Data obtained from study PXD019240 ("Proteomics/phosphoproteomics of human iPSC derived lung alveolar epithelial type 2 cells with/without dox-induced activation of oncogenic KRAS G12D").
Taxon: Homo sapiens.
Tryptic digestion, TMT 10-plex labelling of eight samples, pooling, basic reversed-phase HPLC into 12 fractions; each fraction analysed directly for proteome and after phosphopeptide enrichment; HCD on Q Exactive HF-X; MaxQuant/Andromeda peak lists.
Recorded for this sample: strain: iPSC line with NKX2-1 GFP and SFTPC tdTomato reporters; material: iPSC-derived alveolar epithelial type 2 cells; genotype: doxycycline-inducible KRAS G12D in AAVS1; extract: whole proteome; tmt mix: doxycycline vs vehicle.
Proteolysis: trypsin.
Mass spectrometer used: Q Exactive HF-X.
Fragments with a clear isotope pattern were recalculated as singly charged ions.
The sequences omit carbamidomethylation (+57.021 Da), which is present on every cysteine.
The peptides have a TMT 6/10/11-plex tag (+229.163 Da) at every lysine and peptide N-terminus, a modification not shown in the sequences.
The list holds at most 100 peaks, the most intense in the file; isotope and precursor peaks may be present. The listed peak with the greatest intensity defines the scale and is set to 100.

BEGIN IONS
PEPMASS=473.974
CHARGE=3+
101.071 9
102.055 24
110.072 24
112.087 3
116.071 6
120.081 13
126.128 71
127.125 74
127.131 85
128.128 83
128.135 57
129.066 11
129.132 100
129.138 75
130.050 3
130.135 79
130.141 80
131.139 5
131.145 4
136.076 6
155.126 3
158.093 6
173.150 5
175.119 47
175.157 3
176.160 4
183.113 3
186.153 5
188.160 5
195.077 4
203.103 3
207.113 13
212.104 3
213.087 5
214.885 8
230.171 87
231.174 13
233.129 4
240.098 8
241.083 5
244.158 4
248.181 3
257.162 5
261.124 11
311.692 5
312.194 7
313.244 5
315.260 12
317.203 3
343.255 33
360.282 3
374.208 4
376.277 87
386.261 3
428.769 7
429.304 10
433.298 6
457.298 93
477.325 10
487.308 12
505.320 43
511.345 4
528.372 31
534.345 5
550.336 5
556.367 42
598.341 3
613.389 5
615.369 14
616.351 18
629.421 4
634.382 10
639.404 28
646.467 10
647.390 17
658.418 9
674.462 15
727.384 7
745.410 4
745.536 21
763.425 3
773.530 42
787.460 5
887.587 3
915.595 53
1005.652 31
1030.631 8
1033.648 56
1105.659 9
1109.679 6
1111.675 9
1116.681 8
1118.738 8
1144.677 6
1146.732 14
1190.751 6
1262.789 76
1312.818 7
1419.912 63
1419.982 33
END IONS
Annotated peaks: 175.119 (y(1)); 550.336 (y(4)); 647.390 (y(5)); 317.203 (b(1)); 674.462 (b(2)); 773.530 (b(3)); 1033.648 (b(5)); 1146.732 (b(6)); 158.093 (y(1)-17); 257.162 (y(2)-17); 646.467 (a(2)); 745.536 (a(3)); 1005.652 (a(5)); 1118.738 (a(6)); 1419.912 (precursor); 112.087 (immonium R-17); 136.076 (immonium Y); 230.171 (tag ion); 126.128 (reporter ion); 127.125 (reporter ion); 127.131 (reporter ion); 128.128 (reporter ion); 128.135 (reporter ion); 129.132 (reporter ion); 129.138 (reporter ion); 130.135 (reporter ion); 130.141 (reporter ion); 131.139 (reporter ion); 131.145 (reporter ion); 231.174 (tag ion isotope)
Suggested sequence: SKVPYIVR, probability 99%
Monoisotopic mass: 1418.9015 Da; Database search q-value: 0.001; Measured neutral mass: 1418.900 Da; Residues the ladder does not order: none